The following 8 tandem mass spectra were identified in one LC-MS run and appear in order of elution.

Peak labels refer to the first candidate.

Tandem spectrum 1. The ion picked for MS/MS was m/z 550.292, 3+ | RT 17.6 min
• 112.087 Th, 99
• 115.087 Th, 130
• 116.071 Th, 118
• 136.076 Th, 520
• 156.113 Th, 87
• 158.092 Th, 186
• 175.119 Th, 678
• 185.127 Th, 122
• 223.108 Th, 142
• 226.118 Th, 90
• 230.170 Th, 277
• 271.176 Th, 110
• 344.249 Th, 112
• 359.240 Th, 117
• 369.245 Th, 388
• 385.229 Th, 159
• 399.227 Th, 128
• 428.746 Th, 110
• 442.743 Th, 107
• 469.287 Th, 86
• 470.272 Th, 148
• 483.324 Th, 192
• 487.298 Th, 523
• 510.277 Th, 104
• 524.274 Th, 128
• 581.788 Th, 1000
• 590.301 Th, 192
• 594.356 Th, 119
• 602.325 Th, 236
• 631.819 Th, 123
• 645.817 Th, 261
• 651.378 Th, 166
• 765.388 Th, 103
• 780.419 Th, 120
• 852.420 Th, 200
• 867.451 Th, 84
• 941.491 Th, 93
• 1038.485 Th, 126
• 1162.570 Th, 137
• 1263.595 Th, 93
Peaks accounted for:
112.09 → imm R-17
136.08 → imm Y
158.09 → y1-17
175.12 → y1
185.13 → int(AI)
226.12 → int(PQ)
230.17 → cleaved tag
271.18 → y2-17
359.24 → y3
399.23 → b5^2
442.74 → b6^2
469.29 → y4-18
470.27 → y4-17
483.32 → b2
487.30 → y4
524.27 → b7^2
581.79 → b8^2
594.36 → b3-17
602.33 → y5
645.82 → b9^2
651.38 → b4-17
765.39 → y6
780.42 → b5-17
852.42 → y7
867.45 → b6-17
1038.49 → y9
1162.57 → b8
1263.60 → y11
Call: [+229.1629]-RPQGESYDQAIR - 0.99
Protein match: Transcription elongation factor SPT6 (SUPT6H, Q7KZ85)

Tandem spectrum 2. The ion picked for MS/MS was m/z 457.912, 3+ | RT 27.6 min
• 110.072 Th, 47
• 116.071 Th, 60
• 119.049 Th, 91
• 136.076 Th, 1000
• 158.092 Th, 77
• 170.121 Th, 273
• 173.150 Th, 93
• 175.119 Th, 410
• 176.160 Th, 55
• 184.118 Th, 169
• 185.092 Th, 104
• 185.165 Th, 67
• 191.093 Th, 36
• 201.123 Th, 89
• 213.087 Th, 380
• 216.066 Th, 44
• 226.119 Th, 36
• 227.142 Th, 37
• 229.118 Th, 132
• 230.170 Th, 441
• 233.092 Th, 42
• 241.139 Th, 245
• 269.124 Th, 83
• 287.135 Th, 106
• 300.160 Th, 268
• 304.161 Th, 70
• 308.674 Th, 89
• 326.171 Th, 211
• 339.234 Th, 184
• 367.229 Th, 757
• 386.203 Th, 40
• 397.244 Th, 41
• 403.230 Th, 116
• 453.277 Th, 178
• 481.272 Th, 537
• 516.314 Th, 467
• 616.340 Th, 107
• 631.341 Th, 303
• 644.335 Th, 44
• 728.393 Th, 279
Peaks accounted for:
110.07 → imm H
136.08 → imm Y
158.09 → y1-17
175.12 → y1
184.12 → b1^2
185.09 → int(PD-28)
201.12 → int(DL-28)
213.09 → int(PD)
229.12 → int(DL)
230.17 → cleaved tag
241.14 → b2^2
287.14 → y2-17
304.16 → y2
326.17 → int(PDL)
339.23 → a1
367.23 → b1
386.20 → y3-17
403.23 → y3
453.28 → a2
481.27 → b2
516.31 → y4
616.34 → a3
631.34 → y5
644.34 → b3
728.39 → y6
Call: [+229.1629]-HNYPDLVER - 0.99
Protein match: Opioid growth factor receptor (OGFR, Q9NZT2)

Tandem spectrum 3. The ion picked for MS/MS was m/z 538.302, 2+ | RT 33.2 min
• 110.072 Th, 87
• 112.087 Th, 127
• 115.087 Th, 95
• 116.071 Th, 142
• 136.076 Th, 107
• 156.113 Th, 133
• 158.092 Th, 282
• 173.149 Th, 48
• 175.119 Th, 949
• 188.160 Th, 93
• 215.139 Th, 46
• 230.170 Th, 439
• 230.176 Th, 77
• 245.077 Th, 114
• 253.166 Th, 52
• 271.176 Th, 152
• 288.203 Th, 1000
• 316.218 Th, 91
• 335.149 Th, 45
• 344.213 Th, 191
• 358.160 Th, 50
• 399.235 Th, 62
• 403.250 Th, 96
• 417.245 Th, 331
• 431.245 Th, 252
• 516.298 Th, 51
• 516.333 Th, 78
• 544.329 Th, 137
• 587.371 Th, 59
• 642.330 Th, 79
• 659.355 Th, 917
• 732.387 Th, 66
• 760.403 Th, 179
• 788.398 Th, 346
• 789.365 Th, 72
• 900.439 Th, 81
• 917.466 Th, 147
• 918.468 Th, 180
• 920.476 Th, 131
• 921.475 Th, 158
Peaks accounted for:
112.09 → imm R-17
158.09 → y1-17
175.12 → y1
230.17 → cleaved tag
245.08 → int(DE)
271.18 → y2-17
288.20 → y2
316.22 → a1
344.21 → b1
358.16 → int(LDE)
399.24 → y3-18
403.25 → a2
417.25 → y3
431.25 → b2
516.33 → a3
544.33 → b3
642.33 → b4-17
659.36 → b4
732.39 → y6
760.40 → a5
788.40 → b5
Call: [+229.1629]-NSLDELR - 0.99
Protein match: CD2-associated protein (CD2AP, Q9Y5K6)

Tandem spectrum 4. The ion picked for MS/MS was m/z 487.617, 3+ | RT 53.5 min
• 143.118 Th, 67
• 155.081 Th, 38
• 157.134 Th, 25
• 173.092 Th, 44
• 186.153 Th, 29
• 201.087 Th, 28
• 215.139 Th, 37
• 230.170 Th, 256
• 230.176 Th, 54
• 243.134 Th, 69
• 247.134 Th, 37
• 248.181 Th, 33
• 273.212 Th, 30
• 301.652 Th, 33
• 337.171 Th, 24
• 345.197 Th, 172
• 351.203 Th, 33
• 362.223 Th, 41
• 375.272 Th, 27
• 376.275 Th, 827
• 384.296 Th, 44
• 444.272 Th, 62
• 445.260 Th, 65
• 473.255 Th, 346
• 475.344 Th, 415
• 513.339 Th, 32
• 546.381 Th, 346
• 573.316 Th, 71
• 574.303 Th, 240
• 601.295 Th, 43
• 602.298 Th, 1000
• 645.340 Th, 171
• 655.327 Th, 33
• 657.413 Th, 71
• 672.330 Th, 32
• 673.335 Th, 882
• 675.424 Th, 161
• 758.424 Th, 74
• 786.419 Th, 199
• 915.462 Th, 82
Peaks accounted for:
173.09 → int(EA-28)
201.09 → int(EA)
215.14 → int(LE-28)
230.17 → cleaved tag
243.13 → int(LE)
345.20 → b1
376.28 → y1
445.26 → a2
473.26 → b2
475.34 → y2
546.38 → y3
574.30 → a3
602.30 → b3
645.34 → a4
655.33 → b4-18
657.41 → y4-18
673.34 → b4
675.42 → y4
758.42 → a5
786.42 → b5
915.46 → b6
Call: [+229.1629]-DQEALEAVK[+229.1629] - 0.99
Protein match: Structural maintenance of chromosomes protein 2 (SMC2, O95347)

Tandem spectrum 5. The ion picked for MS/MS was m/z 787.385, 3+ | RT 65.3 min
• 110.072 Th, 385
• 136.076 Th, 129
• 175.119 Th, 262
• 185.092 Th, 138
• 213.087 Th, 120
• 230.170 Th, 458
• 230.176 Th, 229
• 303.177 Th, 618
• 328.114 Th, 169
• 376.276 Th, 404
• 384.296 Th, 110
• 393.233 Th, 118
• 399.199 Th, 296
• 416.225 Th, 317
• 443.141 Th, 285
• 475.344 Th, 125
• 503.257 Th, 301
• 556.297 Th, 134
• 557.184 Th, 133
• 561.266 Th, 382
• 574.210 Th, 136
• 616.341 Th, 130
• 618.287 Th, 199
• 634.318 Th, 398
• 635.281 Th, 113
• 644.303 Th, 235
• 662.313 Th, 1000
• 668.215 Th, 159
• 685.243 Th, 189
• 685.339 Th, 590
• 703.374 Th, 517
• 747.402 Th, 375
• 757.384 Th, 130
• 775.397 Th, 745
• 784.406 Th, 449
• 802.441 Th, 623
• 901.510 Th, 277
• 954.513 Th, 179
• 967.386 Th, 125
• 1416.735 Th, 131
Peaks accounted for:
175.12 → y1
185.09 → int(SP)
213.09 → int(PD)
230.17 → cleaved tag
328.11 → int(PDD)
399.20 → y4-17
416.23 → y4
443.14 → int(PDDD)
503.26 → y5
557.18 → int(PDDDN)
561.27 → b3
616.34 → y6
634.32 → a4
644.30 → b4-18
662.31 → b4
685.24 → int(PDDDNQ)
703.37 → y7
747.40 → a5
757.38 → b5-18
775.40 → b5
802.44 → y8
901.51 → y9
Call: [+229.1629]-C[+57.0215]GNTIPDDDNQVVSLSPGSR - 0.99
Protein match: Laminin subunit beta-1 (LAMB1, P07942)

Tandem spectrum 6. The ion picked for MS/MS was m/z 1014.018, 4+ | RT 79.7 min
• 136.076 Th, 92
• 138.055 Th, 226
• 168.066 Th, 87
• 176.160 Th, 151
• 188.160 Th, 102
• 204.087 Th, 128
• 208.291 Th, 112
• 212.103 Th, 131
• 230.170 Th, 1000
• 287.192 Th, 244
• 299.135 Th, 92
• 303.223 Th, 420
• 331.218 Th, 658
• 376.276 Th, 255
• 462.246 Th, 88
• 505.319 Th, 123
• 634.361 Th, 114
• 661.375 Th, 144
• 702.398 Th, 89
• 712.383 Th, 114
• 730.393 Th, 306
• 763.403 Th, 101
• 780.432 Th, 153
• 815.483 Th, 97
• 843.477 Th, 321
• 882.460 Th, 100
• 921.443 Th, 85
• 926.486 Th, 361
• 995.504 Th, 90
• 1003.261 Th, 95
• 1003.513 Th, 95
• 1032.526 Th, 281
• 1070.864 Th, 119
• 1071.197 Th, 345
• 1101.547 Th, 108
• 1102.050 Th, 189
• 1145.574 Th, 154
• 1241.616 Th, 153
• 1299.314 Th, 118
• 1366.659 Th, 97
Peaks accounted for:
136.08 → imm Y
212.10 → int(PN)
230.17 → cleaved tag
299.14 → int(PNS)
303.22 → a1
331.22 → b1
376.28 → y1
505.32 → y2
634.36 → y3
661.38 → b11^2
702.40 → a5
712.38 → b5-18
730.39 → b5
763.40 → y4
780.43 → y11^2
815.48 → a6
843.48 → b6
882.46 → b15^2
926.49 → y13^2
995.50 → b17^2
1032.53 → y15^2
1070.86 → y26^3
1071.20 → y26^3 13C
1101.55 → b19^2
1102.05 → b19^2 13C
1145.57 → y17^2
1241.62 → y31^3
1366.66 → y21^2
Call: [+229.1629]-TPNSTLPPAGRPSEEPEPDYEAIQTLNREEEK[+229.1629] - 0.90
Protein match: Phosphoprotein associated with glycosphingolipid-enriched microdomains 1 (PAG1, Q9NWQ8)

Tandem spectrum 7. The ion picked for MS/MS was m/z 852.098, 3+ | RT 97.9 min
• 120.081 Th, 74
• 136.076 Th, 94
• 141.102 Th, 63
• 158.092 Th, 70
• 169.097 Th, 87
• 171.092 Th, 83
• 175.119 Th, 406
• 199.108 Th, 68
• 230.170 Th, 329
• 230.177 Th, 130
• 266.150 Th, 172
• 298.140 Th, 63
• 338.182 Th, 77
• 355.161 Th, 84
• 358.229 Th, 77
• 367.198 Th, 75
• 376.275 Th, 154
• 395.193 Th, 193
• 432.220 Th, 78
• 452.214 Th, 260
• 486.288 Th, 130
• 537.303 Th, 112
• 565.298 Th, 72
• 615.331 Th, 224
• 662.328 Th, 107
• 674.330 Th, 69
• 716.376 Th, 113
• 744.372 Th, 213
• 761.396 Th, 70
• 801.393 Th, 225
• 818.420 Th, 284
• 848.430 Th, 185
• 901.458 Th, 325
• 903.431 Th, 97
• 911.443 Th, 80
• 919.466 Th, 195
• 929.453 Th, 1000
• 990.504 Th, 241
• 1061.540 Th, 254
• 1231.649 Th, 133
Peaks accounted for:
141.10 → int(PA-28)
158.09 → y1-17
169.10 → int(PA)
175.12 → y1
230.17 → cleaved tag
266.15 → int(PPA)
298.14 → int(PAE)
355.16 → int(PAEG)
358.23 → b2
395.19 → int(PPAE)
432.22 → y4
452.21 → int(PPAEG)
486.29 → b3
565.30 → int(PPAEGL)
615.33 → b4
662.33 → y6
716.38 → a5
744.37 → b5
761.40 → y7
801.39 → b6
848.43 → y8
901.46 → y9-18
911.44 → b7-18
919.47 → y9
929.45 → b7
990.50 → y10
1061.54 → y11
1231.65 → y13
Call: [+229.1629]-AGQEEGQPPAEGLAAASVVMAADR - 0.99
Protein match: Testis-specific Y-encoded-like protein 1 (TSPYL1, Q9H0U9)

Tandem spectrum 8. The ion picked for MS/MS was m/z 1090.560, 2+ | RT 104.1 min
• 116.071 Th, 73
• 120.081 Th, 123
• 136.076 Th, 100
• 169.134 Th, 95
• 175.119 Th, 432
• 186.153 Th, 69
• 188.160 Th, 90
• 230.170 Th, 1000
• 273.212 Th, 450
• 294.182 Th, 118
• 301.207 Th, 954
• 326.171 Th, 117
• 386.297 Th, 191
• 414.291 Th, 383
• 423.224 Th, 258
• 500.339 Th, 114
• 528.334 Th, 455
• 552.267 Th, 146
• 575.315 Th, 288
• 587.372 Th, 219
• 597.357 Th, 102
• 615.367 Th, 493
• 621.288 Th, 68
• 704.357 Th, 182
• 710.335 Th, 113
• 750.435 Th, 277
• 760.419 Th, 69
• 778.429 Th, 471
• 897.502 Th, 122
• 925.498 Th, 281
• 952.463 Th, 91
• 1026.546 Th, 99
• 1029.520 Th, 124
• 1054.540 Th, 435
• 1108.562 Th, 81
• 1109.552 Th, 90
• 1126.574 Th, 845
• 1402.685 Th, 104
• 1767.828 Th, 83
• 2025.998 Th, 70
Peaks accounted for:
120.08 → imm F
136.08 → imm Y
175.12 → y1
230.17 → cleaved tag
273.21 → a1
294.18 → int(PPV)
301.21 → b1
326.17 → int(PVE)
386.30 → a2
414.29 → b2
423.22 → int(EPPV)
500.34 → a3
528.33 → b3
552.27 → int(PPVEE)
575.32 → y5
587.37 → a4
597.36 → b4-18
615.37 → b4
704.36 → y6
750.44 → a5
760.42 → b5-18
778.43 → b5
897.50 → a6
925.50 → b6
1026.55 → a7
1029.52 → y9
1054.54 → b7
1108.56 → y10-18
1109.55 → y10-17
1126.57 → y10
1402.69 → y12
Call: [+229.1629]-ALNSYFEPPVEESALER - 0.99
Protein match: Tyrosyl-DNA phosphodiesterase 2 (TDP2, O95551)

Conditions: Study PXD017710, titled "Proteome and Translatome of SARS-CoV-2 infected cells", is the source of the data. This one is from Homo sapiens. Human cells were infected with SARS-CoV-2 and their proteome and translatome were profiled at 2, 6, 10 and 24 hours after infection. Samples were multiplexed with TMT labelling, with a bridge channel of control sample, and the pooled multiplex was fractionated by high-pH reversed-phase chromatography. The proteins underwent trypsin digestion. For these measurements the instrument was Q Exactive HF and fragmentation was done by HCD.